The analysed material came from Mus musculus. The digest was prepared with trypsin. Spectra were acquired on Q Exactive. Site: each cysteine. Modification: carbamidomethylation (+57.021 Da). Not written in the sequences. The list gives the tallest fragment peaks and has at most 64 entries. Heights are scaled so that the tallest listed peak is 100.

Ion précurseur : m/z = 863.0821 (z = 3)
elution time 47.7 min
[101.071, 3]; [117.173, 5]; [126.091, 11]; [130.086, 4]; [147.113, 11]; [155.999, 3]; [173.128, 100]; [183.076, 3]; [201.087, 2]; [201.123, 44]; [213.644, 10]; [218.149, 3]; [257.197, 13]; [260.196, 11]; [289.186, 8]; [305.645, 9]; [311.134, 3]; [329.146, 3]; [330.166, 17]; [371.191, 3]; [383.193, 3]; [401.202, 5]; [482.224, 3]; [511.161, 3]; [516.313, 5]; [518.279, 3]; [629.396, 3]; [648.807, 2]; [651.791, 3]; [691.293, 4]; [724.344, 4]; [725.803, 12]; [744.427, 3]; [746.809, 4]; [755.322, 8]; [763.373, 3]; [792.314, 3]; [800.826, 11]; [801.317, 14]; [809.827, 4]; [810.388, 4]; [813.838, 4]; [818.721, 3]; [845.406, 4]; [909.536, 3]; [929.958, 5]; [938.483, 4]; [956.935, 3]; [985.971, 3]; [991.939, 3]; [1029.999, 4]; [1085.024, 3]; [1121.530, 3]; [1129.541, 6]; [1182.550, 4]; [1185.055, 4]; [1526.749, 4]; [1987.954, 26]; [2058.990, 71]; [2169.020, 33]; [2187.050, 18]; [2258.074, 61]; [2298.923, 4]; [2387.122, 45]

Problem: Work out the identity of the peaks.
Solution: {"147.113": "y1", "260.196": "y2", "518.279": "y4", "810.388": "y6", "938.483": "y7", "1182.550": "y9", "763.373": "y12++", "929.958": "y14++", "1987.954": "y15", "2058.990": "y16", "1029.999": "y16++", "2187.050": "y17", "2258.074": "y18", "1129.541": "y18++", "2387.122": "y19", "201.123": "b2", "330.166": "b3", "401.202": "b4", "130.086": "y1-NH3", "985.971": "y15-NH3++", "2169.020": "y17-H2O", "1085.024": "y17-H2O++", "1185.055": "y19-H2O++", "383.193": "b4-H2O", "173.128": "a2", "183.076": "int EA-H2O", "201.087": "int EA", "311.134": "int EAQ-H2O", "329.146": "int EAQ", "371.191": "int AEK(ac)", "101.071": "Imm-Q", "126.091": "Imm-K(ac)-NH3"}

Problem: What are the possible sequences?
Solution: SLEAQAEK(ac)YSQKEDKYEEEIK
Chance of being right: 90%
Runners-up: SLEAQAEKYSQK(ac)EDKYEEEIK (prob. 5%)

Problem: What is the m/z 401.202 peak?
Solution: Peak at m/z 401.202, assigned b4: the first 4 residues (SLEA), charge 1+.

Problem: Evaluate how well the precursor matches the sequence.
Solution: From the calculated m/z, 863.0852, an error of -3.6 ppm follows.